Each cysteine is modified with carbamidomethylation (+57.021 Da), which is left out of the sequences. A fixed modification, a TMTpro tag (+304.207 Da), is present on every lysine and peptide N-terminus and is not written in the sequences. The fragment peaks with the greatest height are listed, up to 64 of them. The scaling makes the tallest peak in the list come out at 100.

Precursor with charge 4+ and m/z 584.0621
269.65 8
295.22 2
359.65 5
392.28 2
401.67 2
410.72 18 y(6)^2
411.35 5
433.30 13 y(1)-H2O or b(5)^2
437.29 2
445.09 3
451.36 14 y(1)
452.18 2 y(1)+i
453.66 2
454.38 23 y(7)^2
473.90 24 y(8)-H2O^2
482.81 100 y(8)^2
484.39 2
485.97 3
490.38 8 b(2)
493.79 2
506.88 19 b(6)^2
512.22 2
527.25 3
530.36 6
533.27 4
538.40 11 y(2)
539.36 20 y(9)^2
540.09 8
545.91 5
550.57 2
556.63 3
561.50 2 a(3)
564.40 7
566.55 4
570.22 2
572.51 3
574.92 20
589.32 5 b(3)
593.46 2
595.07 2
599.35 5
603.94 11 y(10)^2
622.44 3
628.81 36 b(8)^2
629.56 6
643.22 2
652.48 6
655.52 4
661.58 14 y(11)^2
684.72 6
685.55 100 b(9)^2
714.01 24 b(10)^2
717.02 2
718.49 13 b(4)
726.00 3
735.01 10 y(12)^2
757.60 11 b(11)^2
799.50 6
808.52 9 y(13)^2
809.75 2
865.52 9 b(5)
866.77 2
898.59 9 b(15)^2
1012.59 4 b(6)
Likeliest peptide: ANVEFFDELGSPGGASK (prob. 99%)
Monoisotopic mass: 2332.2196 Da; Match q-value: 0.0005; Order not shown by the fragments: A1-N2, P12-A15

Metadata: The sample was sourced from Streptomyces venezuelae. Experimental condition: strain: NRRL B-65442; material: mycelium from agar colonies; time: 5 days; mixed channels: wild type and mtrA deletion, each on MYM agar and R2YE agar; genome: NZ_CP018074.1. The digest was prepared with trypsin. The spectra come from Orbitrap Eclipse, and fragmentation was by CID. The fragment scans are low resolution (about ±0.5 m/z).